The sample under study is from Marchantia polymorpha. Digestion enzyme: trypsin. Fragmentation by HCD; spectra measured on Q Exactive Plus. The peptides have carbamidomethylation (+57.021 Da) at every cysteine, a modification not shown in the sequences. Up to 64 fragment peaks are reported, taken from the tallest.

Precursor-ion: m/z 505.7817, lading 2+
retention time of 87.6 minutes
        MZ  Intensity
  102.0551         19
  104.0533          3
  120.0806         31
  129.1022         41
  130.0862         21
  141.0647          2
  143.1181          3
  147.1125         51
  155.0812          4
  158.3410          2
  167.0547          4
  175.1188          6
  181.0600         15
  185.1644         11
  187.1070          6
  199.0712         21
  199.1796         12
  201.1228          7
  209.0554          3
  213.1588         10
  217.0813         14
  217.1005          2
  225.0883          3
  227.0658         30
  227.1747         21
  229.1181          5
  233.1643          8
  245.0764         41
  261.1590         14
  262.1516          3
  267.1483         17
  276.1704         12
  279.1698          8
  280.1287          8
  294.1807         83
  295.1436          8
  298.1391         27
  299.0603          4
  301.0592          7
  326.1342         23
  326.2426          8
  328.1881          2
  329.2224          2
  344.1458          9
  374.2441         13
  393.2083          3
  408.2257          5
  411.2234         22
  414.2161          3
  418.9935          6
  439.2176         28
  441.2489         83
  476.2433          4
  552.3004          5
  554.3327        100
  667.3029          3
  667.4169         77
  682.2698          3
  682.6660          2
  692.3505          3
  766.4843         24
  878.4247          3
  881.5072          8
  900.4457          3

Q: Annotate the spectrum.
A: 554.3327 = y4; 441.2489 = y3; 294.1807 = y2; 667.4169 = y5; 147.1125 = y1; 245.0764 = b2; 129.1022 = y1-H2O; 120.0806 = Imm-F; 227.0658 = b2-H2O; 439.2176 = b4-H2O; 766.4843 = y6; 326.1342 = b3-H2O; 130.0862 = y1-NH3; 227.1747 = int LL; 102.0551 = a1; 267.1483 = int FF-CO; 261.1590 = int LF; 217.0813 = a2; 374.2441 = int LLF; 276.1704 = y2-H2O; 199.1796 = int LL-CO; 185.1644 = int VL-CO; 213.1588 = int VL; 344.1458 = b3; 881.5072 = y7; 326.2426 = int VLL; 295.1436 = int FF; 233.1643 = int LF-CO; 408.2257 = int LFF; 552.3004 = b5-H2O; 328.1881 = int DVL

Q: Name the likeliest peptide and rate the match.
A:
  EDVLLFFK (prob. 99%)